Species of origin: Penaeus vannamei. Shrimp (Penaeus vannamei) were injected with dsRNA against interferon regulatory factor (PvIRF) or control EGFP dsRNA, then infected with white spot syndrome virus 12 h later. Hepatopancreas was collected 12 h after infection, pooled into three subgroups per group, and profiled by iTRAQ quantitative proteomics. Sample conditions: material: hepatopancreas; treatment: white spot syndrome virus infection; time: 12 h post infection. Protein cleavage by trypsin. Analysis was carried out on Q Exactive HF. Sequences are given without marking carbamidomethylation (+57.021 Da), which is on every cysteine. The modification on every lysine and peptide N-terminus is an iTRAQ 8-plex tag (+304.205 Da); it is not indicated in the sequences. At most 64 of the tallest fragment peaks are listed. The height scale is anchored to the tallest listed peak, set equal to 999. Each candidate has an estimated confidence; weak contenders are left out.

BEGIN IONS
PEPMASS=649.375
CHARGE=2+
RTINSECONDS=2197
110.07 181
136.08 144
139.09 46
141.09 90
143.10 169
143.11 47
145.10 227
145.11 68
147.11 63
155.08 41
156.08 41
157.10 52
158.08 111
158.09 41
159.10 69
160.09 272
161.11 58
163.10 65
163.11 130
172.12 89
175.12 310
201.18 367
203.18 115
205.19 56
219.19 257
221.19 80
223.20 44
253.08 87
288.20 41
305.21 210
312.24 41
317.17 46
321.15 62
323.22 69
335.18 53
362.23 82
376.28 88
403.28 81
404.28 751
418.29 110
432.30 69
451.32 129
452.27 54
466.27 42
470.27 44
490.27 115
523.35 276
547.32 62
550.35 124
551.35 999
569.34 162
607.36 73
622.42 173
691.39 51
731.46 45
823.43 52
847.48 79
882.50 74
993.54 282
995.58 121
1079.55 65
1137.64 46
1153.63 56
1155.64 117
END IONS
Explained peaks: {"imm Y": 136.08, "y1-NH3": 158.09, "y1": 175.12, "y2-NH3": 321.15, "b1": 362.23, "y5": 607.36, "b4": 691.39, "y7": 823.43, "b6": 847.48}
First choice: GLSEVGIYR
Confidence in the match: 0.90
Alternatives: none in contention
Mods: only the fixed ones | Molecular formula: C51[13C]7H96N15[15N]O17 | Calculated mass: 1296.7345 Da | Cleavages seen: 5 of 8 | Protein: RAC-GTPase activating protein 1 (C7M84_023119, A0A3R7QYQ3) | Neutral mass: 1296.735 Da